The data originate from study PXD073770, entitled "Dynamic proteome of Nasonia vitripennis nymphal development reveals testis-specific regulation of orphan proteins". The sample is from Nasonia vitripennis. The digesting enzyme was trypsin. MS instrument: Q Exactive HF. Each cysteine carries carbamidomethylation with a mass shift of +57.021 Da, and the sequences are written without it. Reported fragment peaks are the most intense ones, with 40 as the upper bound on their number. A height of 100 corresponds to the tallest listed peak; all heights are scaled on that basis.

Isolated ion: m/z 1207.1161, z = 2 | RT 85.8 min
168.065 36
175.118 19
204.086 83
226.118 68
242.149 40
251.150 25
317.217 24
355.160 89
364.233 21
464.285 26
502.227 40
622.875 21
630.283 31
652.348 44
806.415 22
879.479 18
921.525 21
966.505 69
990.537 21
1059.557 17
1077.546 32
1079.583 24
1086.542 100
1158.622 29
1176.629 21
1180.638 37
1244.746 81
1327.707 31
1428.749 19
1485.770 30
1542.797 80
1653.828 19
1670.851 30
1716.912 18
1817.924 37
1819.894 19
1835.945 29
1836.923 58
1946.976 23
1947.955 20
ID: LQPQEFQGGTFTISNLGMFGIK, firm
Modifications: none
Elemental formula: C110H169N27O32S
Share of listed intensity explained: 55%
Protein: Dihydrolipoamide acetyltransferase component of pyruvate dehydrogenase complex (A0A7M7IP70)
Protein positions: 503-524
Species: Nasonia vitripennis
Order taken from the database: L1-Q2, P3-Q4, N15-L16, G17-M18, G20-K22
Peak identities:
226.118 int(QP)
242.149 b2
317.217 y3
355.160 int(PQE)
464.285 y4
502.227 int(PQEF)
630.283 int(PQEFQ)
652.348 y6
879.479 y8
966.505 y9
1077.546 y20-18^2
1079.583 y10
1180.638 y11
1327.707 y12
1428.749 y13
1485.770 y14
1542.797 y15
1653.828 y16-17
1670.851 y16
1817.924 y17
1946.976 y18